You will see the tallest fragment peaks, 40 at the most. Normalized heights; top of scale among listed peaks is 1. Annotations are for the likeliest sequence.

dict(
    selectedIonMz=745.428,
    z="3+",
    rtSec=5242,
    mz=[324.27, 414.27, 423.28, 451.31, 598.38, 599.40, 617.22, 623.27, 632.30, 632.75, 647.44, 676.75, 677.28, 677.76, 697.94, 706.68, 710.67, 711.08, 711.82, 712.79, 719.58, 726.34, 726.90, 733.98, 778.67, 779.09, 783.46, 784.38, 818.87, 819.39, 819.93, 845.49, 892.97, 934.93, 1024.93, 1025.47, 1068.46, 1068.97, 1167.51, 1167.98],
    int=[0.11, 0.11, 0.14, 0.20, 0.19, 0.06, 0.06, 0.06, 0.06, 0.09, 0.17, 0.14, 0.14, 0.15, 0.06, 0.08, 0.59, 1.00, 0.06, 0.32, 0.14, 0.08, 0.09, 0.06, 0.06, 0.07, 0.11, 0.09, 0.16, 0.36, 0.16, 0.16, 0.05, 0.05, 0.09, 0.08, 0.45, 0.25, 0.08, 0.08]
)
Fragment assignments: 451.31 y1+, 598.38 y2+, 783.46 y4+, 677.28 b10++, 726.90 b11++, 819.39 b13++, 892.97 b14++, 632.30 b9-H2O++, 599.40 y2+ M+1
Proposed peptide: (tmtpro)-VYVNLESTAAVNAFK(tmtpro) (confidence 0.90)
Intensity explained: 19%
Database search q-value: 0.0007
Protein: Oligopeptide ABC transporter, periplasmic oligopeptide-binding protein OppA (KY5_0067, A0A291Q0Q4)
Location: 259-273
Protein's organism: Streptomyces formicae
Precursor neutral mass: 2233.262 Da

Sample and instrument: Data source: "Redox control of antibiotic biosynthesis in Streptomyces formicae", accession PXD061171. Sample organism: Streptomyces formicae. Recorded for this sample: material: whole-cell biomass; medium: SFM agar; time: 5 days growth. Cleaved with trypsin. The fragmentation method was CID, and the measurements were made on Orbitrap Eclipse. MS2 resolution: low (0.5 m/z tolerance).